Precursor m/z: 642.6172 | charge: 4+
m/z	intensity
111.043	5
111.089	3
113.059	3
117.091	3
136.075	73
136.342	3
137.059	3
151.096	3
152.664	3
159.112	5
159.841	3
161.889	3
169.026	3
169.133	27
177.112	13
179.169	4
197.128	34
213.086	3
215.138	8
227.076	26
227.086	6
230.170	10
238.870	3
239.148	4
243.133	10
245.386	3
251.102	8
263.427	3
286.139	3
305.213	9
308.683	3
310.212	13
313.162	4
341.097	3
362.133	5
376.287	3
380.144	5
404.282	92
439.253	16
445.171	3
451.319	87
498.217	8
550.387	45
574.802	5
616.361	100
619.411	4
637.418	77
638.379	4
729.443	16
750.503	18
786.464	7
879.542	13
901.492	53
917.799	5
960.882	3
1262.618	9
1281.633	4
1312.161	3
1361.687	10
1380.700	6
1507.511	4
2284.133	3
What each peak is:
* 451.319 = y1
* 550.387 = y2
* 637.418 = y3
* 750.503 = y4
* 879.542 = y5
* 404.282 = b1
* 616.361 = b3
* 729.443 = b4
* 786.464 = b5
* 901.492 = b6
* 619.411 = y3-18
* 1262.618 = b9-18
* 1361.687 = b10-18
* 376.287 = a1
* 169.133 = internal VP-28
* 197.128 = internal VP
* 213.086 = internal PD
* 215.138 = internal IE-28
* 243.133 = internal IE
* 286.139 = internal DIG
* 310.212 = internal PVI
* 362.133 = internal DYT-18
* 380.144 = internal DYT
* 439.253 = internal PVIE
* 498.217 = internal PDIGD
* 136.075 = immonium Y
* 305.213 = intact tag
Top hit: (tmtpro)-VPDIGDYTDVPVIEISVK(tmtpro) 0.99
Molecular formula: C105[13C]14H193N21[15N]4O36
Precursor error: +0.2 ppm
Matched intensity: 82%
Backbone bonds with an ion: 10 of 17
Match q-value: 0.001
Order not shown by the fragments: P2-D3, Y7-I13

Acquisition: Digestion enzyme: trypsin. The measurements were made on Orbitrap Exploris 480. Where isotope peaks gave a fragment's charge, it was converted to its singly charged m/z.